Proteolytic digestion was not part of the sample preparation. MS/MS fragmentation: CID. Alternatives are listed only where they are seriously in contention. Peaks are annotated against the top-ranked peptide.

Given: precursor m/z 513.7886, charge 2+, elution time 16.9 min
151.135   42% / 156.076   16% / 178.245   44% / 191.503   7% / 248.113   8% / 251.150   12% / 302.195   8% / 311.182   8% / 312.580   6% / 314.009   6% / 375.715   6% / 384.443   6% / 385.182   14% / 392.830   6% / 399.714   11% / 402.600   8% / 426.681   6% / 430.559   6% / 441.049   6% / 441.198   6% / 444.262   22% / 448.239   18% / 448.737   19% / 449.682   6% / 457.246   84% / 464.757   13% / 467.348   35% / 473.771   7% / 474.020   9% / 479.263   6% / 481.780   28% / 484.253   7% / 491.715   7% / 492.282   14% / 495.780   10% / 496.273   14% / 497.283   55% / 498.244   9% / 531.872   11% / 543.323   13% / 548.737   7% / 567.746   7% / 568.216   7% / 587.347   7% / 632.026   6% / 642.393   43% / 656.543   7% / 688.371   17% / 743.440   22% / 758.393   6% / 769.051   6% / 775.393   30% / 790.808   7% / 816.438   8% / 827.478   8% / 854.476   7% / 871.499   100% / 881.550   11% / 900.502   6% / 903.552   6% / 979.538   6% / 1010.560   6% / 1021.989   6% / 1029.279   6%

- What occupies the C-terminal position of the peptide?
  Histidine, symbol H.

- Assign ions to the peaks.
  y1 156.076, y3 385.182, y4 484.253, b5 543.323, b6 642.393, b7 743.440, b8 871.499, b8-NH3 854.476

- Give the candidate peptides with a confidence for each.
  RLSSVVTQH
ID confidence: very strong, 99%